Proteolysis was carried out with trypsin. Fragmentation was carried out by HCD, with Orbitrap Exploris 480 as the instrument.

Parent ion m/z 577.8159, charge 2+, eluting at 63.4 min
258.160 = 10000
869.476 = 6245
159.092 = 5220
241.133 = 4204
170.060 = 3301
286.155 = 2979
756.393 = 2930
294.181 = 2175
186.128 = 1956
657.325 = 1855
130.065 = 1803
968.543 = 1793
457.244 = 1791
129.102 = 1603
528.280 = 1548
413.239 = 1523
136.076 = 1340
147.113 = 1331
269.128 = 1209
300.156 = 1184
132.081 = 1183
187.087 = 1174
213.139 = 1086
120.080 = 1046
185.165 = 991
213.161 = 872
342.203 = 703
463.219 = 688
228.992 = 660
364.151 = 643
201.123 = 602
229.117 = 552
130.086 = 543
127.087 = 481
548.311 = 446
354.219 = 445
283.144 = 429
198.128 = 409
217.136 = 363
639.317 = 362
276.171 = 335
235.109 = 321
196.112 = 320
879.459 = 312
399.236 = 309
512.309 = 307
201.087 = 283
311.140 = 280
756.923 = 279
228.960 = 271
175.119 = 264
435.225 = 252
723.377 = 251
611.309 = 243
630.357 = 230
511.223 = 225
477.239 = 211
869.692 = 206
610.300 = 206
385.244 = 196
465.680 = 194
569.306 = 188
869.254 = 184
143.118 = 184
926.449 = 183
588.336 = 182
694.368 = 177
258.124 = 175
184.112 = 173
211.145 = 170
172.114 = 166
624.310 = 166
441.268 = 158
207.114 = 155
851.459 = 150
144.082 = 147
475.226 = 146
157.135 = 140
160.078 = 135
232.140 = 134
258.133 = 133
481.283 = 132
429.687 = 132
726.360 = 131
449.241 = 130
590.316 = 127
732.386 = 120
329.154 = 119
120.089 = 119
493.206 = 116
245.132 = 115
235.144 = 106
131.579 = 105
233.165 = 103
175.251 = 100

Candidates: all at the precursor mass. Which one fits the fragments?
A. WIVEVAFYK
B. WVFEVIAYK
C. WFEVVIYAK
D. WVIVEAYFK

(D)

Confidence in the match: confident, 99%
Ions assigned:
mz,ion
147.113,y1
294.181,y2
457.244,y3
528.280,y4
657.325,y5
756.393,y6
869.476,y7
968.543,y8
286.155,b2
399.236,b3
129.102,y1-18
130.086,y1-17
276.171,y2-18
639.317,y5-18
851.459,y7-18
258.160,a2
569.306,parent-17^2+
185.165,internal VI-28
201.087,internal EA
201.123,internal VE-28
207.114,internal AY-28
213.161,internal VI
229.117,internal VE
235.109,internal AY
283.144,internal YF-28
300.156,internal VEA
311.140,internal YF
342.203,internal IVE
364.151,internal EAY
413.239,internal IVEA
441.268,internal VIVE
463.219,internal VEAY
120.080,imm(F)
136.076,imm(Y)
159.092,imm(W)